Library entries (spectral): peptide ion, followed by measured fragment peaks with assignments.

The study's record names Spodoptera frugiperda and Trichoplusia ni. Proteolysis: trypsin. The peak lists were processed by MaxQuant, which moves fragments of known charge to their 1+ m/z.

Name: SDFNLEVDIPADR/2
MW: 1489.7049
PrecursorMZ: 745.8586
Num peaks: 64
110.072 22
120.081 96 imm F
129.103 10
136.076 18
147.113 8
157.061 8
158.092 5 y1-NH3
169.134 7
173.129 8
174.067 8
175.119 68 y1
180.102 53
183.113 7
197.129 11
200.140 11 internal-NL-CO
201.087 6
201.123 6
203.066 16 b2
212.103 5
227.103 11
228.134 15 internal-NL
239.114 6
240.098 5
243.133 10 internal-LE
261.127 10
261.158 5
262.119 36 internal-FN
271.129 7
303.178 7
315.203 14
326.172 7 internal-DIP
330.181 7
350.134 13 b3
357.178 6 internal-NLE
398.203 6
402.245 6
419.156 8
441.209 21 y4-NH3
447.152 10 b4-NH3
458.236 84 y4
464.176 15 b4
473.283 16
532.243 9
560.235 6 b5-NH3
571.321 100 y5
577.262 9 b5
586.369 9
686.346 39 y6
733.436 22
779.371 6
785.416 44 y7
816.491 6
832.505 14
896.449 9 y8-H2O
914.458 62 y8
945.581 13
1016.631 7
1027.542 23 y9
1053.459 6
1060.566 9
1073.648 31
1141.587 11 y10
1155.513 5
1210.707 14
Probability correct: 0.99